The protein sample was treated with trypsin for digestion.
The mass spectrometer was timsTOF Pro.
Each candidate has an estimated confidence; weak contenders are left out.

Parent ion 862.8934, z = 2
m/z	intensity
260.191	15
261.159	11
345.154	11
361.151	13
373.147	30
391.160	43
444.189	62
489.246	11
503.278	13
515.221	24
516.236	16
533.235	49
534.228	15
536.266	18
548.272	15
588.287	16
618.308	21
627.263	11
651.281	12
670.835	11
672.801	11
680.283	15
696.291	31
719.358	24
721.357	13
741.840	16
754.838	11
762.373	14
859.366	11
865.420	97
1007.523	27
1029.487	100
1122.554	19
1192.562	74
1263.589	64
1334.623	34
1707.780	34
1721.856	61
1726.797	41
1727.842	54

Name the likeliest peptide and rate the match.
ENFAAYYFTDENLK
Posterior probability: 85%

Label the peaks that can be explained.
y8 1029.49; y9 1192.56; y10 1263.59; b4-H2O 444.19; b5 533.24; b3 391.16; y11 1334.62; b6 696.29; b3-H2O 373.15; y6 719.36; b5-H2O 515.22; y5 618.31; y4 503.28; b7 859.37

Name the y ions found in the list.
y4, y5, y6, y8, y9, y10 and y11.

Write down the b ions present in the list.
b3, b5, b6 and b7.